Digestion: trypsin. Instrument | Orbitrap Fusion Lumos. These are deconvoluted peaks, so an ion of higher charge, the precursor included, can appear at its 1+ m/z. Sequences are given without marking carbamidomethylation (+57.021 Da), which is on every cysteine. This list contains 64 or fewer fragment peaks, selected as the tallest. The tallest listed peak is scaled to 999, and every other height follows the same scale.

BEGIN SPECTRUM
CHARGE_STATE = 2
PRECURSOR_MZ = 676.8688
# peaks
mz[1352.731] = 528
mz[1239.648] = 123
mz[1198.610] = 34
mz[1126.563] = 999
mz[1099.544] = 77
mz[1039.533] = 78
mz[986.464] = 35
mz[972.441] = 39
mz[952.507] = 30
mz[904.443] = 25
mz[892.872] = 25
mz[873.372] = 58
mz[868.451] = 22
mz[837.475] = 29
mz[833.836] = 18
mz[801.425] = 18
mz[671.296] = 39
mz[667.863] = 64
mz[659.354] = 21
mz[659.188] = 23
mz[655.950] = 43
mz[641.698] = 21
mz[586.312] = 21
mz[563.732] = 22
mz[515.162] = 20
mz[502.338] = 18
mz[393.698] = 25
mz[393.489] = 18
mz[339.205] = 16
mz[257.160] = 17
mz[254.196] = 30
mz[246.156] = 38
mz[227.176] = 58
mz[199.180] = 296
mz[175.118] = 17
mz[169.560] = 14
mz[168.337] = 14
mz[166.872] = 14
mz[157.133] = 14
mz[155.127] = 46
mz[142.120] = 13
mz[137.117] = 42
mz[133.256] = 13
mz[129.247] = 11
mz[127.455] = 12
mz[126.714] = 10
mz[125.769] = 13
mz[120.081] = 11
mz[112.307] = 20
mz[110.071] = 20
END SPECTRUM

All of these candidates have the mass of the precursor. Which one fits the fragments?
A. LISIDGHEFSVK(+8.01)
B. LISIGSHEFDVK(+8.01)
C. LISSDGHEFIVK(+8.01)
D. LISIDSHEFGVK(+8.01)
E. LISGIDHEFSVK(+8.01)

LISSDGHEFIVK(+8.01) (C).

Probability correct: 0.99
Annotation:
  155.127 y1
  254.196 y2
  837.475 y7
  952.507 y8
  1039.533 y9
  1126.563 y10
  1239.648 y11
  227.176 b2
  986.464 b9
  1099.544 b10
  1198.610 b11
  137.117 y1-H2O
  199.180 a2
  667.863 p-H2O++
  1352.731 p
  110.071 H immonium
  120.081 F immonium